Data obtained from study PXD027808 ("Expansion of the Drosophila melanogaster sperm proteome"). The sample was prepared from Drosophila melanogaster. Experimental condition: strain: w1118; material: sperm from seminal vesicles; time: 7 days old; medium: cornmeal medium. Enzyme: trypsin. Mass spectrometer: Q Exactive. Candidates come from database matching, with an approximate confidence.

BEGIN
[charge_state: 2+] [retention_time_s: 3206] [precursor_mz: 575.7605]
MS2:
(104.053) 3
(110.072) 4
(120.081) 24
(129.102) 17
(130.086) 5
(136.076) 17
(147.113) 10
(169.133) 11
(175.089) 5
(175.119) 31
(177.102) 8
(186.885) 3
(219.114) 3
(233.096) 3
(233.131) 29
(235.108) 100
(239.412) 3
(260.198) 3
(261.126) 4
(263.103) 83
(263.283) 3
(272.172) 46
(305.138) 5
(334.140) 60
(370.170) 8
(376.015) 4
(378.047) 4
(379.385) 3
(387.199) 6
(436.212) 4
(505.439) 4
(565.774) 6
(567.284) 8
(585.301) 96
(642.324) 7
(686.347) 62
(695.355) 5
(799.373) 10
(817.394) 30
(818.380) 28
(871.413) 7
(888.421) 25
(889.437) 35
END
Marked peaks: 175.119 is y1 +R, 387.199 is y3 +PD, 585.301 is y5 +PT, 686.347 is y6 +T, 817.394 is y7 +M, 888.421 is y8 +A, 263.103 is b2 +DF, 334.140 is b3 +A, 370.170 is y3-NH3, 567.284 is y5-H2O, 799.373 is y7-H2O, 235.108 is a2, 219.114 is internal FA, 233.096 is internal MT, 104.053 is imm(M), 120.081 is imm(F)
Putative IDs:
* DFAMTPTPDR (90%)
Theoretical neutral mass: 1149.5125 Da
Matched intensity: 66%
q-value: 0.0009
From protein: Dynein heavy chain at 62B (Dhc62B, Q7KVA7)
Position in protein: 1629-1638
Organism: Drosophila melanogaster
Measured neutral mass: 1149.506 Da